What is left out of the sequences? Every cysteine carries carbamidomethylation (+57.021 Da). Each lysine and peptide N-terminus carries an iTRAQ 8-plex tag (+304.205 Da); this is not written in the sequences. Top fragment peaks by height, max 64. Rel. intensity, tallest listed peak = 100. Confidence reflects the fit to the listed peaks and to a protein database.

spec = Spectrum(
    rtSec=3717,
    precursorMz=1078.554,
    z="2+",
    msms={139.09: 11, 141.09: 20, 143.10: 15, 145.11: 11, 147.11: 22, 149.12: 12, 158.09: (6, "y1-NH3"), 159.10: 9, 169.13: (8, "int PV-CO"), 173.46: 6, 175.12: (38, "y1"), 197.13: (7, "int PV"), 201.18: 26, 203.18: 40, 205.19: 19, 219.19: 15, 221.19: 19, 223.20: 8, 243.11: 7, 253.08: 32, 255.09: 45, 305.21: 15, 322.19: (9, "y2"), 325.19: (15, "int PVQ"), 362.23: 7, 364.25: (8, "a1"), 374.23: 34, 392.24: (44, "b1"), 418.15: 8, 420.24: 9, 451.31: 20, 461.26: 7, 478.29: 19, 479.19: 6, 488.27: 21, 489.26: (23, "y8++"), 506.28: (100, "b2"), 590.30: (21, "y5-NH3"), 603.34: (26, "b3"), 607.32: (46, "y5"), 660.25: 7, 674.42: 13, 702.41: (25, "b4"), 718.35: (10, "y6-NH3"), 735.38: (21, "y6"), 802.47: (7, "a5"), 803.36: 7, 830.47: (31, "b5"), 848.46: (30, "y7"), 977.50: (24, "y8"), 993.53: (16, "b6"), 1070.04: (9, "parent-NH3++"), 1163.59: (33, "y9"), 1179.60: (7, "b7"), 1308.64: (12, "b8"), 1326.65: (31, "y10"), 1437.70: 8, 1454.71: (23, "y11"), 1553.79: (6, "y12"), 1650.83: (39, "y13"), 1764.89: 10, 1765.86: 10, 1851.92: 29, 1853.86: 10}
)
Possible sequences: {"SNPVQYWEIQPSTFR": "99%"}
Modifications: only the fixed ones | Chemical formula: C92[13C]7H146N25[15N]O28 | Share of listed intensity explained: 55% | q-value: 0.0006 | Neutral mass: 2155.093 Da

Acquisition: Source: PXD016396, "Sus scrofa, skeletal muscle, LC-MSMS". Organism(s): Sus scrofa domesticus. The peptides come from proteins digested with trypsin. Note that the data were acquired on Orbitrap Fusion with HCD fragmentation.